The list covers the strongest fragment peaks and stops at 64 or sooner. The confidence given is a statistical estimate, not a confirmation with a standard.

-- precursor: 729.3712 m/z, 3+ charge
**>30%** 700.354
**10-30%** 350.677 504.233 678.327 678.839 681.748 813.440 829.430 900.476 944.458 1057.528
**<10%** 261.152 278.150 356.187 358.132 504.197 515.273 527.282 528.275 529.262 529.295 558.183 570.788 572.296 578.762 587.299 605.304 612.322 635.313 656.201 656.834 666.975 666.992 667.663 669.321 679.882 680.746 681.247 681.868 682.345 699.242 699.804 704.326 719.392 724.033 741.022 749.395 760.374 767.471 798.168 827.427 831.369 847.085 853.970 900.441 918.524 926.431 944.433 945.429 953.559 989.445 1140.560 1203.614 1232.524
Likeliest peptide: LTDKELEDLTQSLPVGADNK (confidence 0.90)
Mods: none | Elemental formula: C93H156N24O36 | Precursor mass error: -9.0 ppm | Share of listed intensity explained: 48% | Backbone bonds with an ion: 9 of 19 | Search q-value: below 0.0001 | Precursor neutral mass: 2185.092 Da | Stretches of unproven order: L1-E5, L6-E7, T10-Q11, P14-V15, G16-D18, N19-K20
What each peak is:
mz,ion
261.152,y2
350.677,y7++
358.132,internal-GADN
504.233,y5
529.262,b9++
570.788,b10-H2O++
587.299,b5
635.313,b11-NH3++
678.327,b12-H2O++
678.839,b12-NH3++
682.345,y7-H2O
700.354,y7
813.440,y8
829.430,b7
900.476,y9
926.431,b8-H2O
944.458,b8
1057.528,b9
1140.560,b10-H2O

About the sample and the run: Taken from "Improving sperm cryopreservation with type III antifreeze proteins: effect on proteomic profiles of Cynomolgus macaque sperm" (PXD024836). Sample details: organism: Macaca fascicularis; material: sperm. Digestion was done with trypsin. Acquisition was done on timsTOF Pro.